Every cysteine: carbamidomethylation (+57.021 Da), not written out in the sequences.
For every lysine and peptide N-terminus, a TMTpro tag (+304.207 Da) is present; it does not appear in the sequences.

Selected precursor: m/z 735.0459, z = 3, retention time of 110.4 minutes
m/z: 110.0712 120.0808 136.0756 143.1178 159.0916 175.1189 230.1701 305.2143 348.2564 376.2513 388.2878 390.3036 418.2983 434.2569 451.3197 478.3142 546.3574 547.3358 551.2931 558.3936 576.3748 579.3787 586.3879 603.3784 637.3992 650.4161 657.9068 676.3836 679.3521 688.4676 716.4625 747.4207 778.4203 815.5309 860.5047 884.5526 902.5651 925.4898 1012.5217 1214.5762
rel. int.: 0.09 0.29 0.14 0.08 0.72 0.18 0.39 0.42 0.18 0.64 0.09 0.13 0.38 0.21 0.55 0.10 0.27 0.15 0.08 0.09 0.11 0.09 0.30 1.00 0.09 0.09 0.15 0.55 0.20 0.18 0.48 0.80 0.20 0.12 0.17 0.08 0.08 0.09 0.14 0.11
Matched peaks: 120.08: immonium F, 175.12: y(1), 305.21: tag ion, 434.26: b(1), 547.34: b(2), 551.29: y(4), 676.38: b(3), 679.35: y(5), 747.42: b(4), 778.42: y(6), 860.50: b(5), 925.49: y(7), 1012.52: y(8), 1214.58: y(10)
Sequence: EIEAIESDSFVQQTFR
Probability correct: 99%
PTMs: only the fixed ones
Molecular formula: C91[13C]7H152N22[15N]2O33
Precursor error: +1.3 ppm
Cleavages seen: 12 of 15
Source protein: Serine/Arginine-related protein 53 (RSRC1, Q96IZ7)
Protein's organism: Homo sapiens
Observed mass: 2202.116 Da
Order not fixed by the main ion series: S7-D8, Q13-F15

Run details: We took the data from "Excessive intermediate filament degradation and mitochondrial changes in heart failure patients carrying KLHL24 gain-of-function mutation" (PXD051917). Sampled organism(s): Homo sapiens. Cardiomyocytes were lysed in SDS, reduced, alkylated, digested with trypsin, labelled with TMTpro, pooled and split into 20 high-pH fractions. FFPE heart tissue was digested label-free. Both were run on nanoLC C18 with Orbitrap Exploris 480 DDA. Proteins were proteolysed with trypsin. Instrument: Orbitrap Exploris 480; fragmentation: HCD.